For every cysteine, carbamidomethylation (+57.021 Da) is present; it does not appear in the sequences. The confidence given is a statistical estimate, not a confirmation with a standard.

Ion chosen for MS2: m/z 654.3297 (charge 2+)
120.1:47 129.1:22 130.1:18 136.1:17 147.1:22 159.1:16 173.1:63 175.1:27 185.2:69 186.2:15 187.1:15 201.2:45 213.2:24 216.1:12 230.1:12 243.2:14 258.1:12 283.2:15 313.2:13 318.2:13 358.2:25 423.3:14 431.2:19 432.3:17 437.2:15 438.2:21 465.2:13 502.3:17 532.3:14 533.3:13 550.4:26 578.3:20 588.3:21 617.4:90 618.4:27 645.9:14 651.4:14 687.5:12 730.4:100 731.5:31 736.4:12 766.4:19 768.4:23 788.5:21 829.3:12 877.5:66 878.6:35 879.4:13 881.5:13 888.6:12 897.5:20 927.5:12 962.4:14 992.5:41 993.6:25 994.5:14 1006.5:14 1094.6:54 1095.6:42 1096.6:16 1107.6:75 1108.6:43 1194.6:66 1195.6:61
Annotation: 175.1 -> y1 +R; 502.3 -> y4 +EVV; 617.4 -> y5 +D; 730.4 -> y6 +I; 877.5 -> y7 +F; 992.5 -> y8 +D; 1107.6 -> y9 +D; 1194.6 -> y10 +S; 201.2 -> b2 +LS; 431.2 -> b4 +DD; 578.3 -> b5 +F; 173.1 -> a2; 1006.5 -> a9; 120.1 -> imm(F); 618.4 -> y5 iso1; 731.5 -> y6 iso1; 878.6 -> y7 iso1; 993.6 -> y8 iso1; 1108.6 -> y9 iso1; 1195.6 -> y10 iso1
Putative peptide: LSDDFIDEVVR
Estimated probability: 0.99
Theoretical neutral mass: 1306.6405 Da; Explained intensity: 53%; Backbone bonds with an ion: 8 of 10; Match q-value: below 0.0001; Protein match: Uncharacterized protein (Nmar_1074, A9A4J2); Protein's organism: Nitrosopumilus maritimus; Observed mass: 1306.645 Da

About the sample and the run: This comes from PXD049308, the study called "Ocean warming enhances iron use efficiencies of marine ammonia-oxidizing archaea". Species sampled: Nitrosopumilus maritimus SCM1. The proteins underwent trypsin digestion. Spectra were acquired on Orbitrap Fusion. MS2 resolution: low (0.5 m/z tolerance).